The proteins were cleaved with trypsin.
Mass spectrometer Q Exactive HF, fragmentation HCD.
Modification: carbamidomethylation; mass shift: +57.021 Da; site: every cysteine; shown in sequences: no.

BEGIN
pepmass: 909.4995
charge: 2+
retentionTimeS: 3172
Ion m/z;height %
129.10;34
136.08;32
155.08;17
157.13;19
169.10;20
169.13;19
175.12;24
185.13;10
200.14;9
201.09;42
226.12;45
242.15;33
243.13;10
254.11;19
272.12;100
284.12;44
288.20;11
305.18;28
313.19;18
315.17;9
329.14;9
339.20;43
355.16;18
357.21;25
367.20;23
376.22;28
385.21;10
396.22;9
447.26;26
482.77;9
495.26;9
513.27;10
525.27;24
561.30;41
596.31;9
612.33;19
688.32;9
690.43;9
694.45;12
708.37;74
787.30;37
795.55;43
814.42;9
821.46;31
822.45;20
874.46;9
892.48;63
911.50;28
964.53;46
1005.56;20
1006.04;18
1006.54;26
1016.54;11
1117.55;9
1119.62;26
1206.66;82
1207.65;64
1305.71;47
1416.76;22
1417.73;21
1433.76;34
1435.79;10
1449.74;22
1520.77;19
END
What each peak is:
y3 305.18
y4 376.22
y5 447.26
y6 561.30
y7 708.37
y8 821.46
y9 892.48
y10 1005.56
y11 1119.62
y12 1206.66
y13 1305.71
y14 1433.76
b2 201.09
b3 272.12
b4 385.21
b5 513.27
b6 612.33
y1-H2O 129.10
y14-NH3 1416.76
b3-H2O 254.11
b4-H2O 367.20
b5-H2O 495.26
a4 357.21
internal-AI-CO 157.13
internal-AI 185.13
internal-IQ 242.15
internal-AIQ 313.19
internal-QVS 315.17
Putative IDs:
* EAAIQVSNIALFNAATGK, strong
Modified residues: none
Error: +8.9 ppm
Share of listed intensity explained: 54%
Cleavages seen: 14 of 17
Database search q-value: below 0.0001
Stretches of unproven order: E1-A2, T16-K18